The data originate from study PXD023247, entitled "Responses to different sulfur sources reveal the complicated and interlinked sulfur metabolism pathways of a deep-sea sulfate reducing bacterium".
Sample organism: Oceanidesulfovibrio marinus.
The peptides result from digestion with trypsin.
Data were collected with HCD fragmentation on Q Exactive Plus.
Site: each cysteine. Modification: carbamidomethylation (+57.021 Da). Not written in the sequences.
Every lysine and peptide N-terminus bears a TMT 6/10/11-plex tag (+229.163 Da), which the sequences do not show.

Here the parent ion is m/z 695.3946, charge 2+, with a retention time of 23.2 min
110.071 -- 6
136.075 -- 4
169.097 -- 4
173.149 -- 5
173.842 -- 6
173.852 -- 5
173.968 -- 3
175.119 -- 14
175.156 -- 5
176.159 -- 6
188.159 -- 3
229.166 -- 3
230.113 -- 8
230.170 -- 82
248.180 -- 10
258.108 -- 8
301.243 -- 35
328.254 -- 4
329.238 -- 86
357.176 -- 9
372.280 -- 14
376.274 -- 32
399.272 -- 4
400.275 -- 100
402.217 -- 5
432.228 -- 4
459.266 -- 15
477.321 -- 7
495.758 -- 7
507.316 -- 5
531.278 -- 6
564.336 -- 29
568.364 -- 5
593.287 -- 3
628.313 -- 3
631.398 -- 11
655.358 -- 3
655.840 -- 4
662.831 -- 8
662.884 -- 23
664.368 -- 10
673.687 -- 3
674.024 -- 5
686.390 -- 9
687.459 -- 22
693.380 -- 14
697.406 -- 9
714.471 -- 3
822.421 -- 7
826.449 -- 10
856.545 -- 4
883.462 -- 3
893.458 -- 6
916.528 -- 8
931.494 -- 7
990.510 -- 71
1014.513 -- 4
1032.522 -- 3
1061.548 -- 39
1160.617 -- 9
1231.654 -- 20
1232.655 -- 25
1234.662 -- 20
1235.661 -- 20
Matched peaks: 376.274: y1; 507.316: y2; 564.336: y3; 693.380: y4; 822.421: y5; 893.458: y6; 990.510: y7; 495.758: y7++; 1061.548: y8; 531.278: y8++; 329.238: b1; 400.275: b2; 568.364: b4; 697.406: b5; 826.449: b6; 883.462: b7; 1014.513: b8; 301.243: a1; 372.280: a2; 686.390: parent-H2O++; 169.097: int(AP); 230.170: whole tag
Top candidate: VAPAEEGMK
Estimated confidence: 99%
Molecular formula: C55[13C]8H106N12[15N]2O18S; Theoretical neutral mass: 1388.7739 Da; Cleavages seen: 8 of 8; Species: Oceanidesulfovibrio marinus; Neutral mass: 1388.775 Da